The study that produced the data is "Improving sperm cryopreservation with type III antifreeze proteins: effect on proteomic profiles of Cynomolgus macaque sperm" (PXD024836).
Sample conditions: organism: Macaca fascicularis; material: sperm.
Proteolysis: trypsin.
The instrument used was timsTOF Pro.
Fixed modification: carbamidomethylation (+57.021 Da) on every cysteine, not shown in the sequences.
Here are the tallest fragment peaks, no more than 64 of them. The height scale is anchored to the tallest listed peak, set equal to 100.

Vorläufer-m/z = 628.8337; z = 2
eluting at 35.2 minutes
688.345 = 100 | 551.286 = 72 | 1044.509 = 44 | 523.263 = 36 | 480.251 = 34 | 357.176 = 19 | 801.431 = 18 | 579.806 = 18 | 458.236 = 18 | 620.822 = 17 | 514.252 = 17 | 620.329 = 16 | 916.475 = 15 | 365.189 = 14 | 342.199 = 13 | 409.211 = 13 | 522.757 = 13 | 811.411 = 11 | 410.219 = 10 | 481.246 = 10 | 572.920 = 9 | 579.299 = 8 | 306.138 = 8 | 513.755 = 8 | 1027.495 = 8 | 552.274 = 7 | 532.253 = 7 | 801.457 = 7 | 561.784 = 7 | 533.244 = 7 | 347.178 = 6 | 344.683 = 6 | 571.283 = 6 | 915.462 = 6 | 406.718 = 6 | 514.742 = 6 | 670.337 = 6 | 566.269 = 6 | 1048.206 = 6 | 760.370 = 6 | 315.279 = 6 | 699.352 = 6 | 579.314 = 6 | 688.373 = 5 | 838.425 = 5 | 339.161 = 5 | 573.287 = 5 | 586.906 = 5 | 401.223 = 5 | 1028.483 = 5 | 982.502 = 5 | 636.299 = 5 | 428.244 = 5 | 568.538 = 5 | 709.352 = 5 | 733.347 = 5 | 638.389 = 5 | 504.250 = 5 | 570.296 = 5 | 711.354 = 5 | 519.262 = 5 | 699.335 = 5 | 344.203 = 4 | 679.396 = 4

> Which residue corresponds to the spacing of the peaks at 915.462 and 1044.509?
Gap 129.047: glutamate (E), residue mass 129.043.

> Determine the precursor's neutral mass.
By the relation M = (m/z − 1.00728) × 2, M is 1255.653 Da.

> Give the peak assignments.
  409.211 y3
  480.251 y4
  551.286 y5
  688.345 y6
  344.683 y6^2+
  801.431 y7
  401.223 y7^2+
  915.462 y8
  458.236 y8^2+
  1044.509 y9
  522.757 y9^2+
  579.299 y10^2+
  342.199 b3
  1027.495 y9-NH3
  513.755 y9-H2O^2+
  514.252 y9-NH3^2+
  570.296 y10-H2O^2+
  688.373 b6-H2O
  620.329 precursor-NH3^2+
  365.189 int NLH

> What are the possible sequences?
VIENLHAAAYR (confidence 0.99)

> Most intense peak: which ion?
m/z 688.345, ion y6, the last 6 residues (HAAAYR), charge 1+.

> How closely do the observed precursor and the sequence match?
We calculate m/z 628.8409, so the error is -11.5 ppm.